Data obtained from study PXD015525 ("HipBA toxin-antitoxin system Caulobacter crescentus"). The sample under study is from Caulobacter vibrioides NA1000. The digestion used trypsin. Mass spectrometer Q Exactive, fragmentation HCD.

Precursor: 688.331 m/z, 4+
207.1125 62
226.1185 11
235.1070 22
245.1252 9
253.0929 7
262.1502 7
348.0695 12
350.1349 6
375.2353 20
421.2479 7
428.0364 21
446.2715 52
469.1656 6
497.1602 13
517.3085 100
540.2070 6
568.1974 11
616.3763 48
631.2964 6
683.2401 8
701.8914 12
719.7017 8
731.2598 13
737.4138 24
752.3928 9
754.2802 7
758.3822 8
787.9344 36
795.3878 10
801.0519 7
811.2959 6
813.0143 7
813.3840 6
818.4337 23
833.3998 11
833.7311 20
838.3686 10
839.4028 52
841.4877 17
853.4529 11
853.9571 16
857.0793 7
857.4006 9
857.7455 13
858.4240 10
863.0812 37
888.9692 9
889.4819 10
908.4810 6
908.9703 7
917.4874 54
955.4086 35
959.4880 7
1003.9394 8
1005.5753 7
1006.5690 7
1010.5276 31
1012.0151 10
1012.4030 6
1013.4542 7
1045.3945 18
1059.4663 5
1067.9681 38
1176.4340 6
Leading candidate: YADEDHWGAMTALRYEPQVAALSR (confidence 99%)
Modifications: none
Molecular formula: C121H180N34O38S
Calculated monoisotopic mass: 2749.2918 Da
Bonds covered: 18 of 23
From protein: TonB-dependent receptor (CCNA_01859, A0A0H3C8C8)
Protein positions: 325-348
Precursor neutral mass: 2749.295 Da
Residues the ladder does not order: E4-D5, L13-E16, S23-R24
Interpreted peaks: 262.1502 [y2 +SR], 375.2353 [y3 +L], 446.2715 [y4 +A], 517.3085 [y5 +A], 616.3763 [y6 +V], 841.4877 [y8 +PQ], 421.2479 [y8^2], 701.8914 [y12^2], 737.4138 [y13^2 +A], 787.9344 [y14^2 +T], 853.4529 [y15^2 +M], 888.9692 [y16^2 +A], 917.4874 [y17^2 +G], 1010.5276 [y18^2 +W], 719.7017 [y19^3 +H], 801.0519 [y21^3 +ED], 839.4028 [y22^3 +D], 863.0812 [y23^3 +A], 235.1070 [b2 +YA], 350.1349 [b3 +D], 731.2598 [b6 +EDH], 1045.3945 [b9 +WGA], 1176.4340 [b10 +M], 955.4086 [b16^2], 1003.9394 [b17^2 +P], 1067.9681 [b18^2 +Q], 245.1252 [y2-17], 908.4810 [y17-18^2], 908.9703 [y17-17^2], 1059.4663 [b18-17^2], 207.1125 [a2], 226.1185 [int(PQ)], 253.0929 [int(DH)], 497.1602 [int(DEDH)], 853.9571 [y15^2 isotope]